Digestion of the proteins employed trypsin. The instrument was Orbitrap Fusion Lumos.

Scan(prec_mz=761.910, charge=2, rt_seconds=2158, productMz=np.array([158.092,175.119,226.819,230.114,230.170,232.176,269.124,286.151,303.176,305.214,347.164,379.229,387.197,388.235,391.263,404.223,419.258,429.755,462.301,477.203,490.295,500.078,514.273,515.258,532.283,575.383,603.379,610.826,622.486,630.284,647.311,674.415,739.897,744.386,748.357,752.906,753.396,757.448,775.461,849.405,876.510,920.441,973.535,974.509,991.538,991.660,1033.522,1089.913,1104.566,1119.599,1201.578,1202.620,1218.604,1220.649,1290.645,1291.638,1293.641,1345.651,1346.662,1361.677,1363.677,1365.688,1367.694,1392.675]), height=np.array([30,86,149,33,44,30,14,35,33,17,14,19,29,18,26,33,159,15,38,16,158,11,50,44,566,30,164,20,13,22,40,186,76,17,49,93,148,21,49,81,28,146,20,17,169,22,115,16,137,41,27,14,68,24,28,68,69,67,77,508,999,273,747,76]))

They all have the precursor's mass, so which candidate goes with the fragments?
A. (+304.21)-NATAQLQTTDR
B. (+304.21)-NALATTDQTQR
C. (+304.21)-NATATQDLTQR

It is B, (+304.21)-NALATTDQTQR. Per candidate, the matched b and y ions number 5 for A, 19 for B and 9 for C.

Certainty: 99%
Peak labels:
mz,ion
175.12,y1
303.18,y2
404.22,y3
532.28,y4
647.31,y5
748.36,y6
849.41,y7
920.44,y8
1033.52,y9
1104.57,y10
419.26,b1
490.30,b2
603.38,b3
674.42,b4
775.46,b5
876.51,b6
991.54,b7
1119.60,b8
1220.65,b9
158.09,y1-NH3
286.15,y2-NH3
387.20,y3-NH3
514.27,y4-H2O
515.26,y4-NH3
630.28,y5-NH3
757.45,b5-H2O
973.54,b7-H2O
974.51,b7-NH3
1202.62,b9-H2O
391.26,a1
462.30,a2
575.38,a3
752.91,p-H2O++
753.40,p-NH3++
230.11,int QT
305.21,intact tag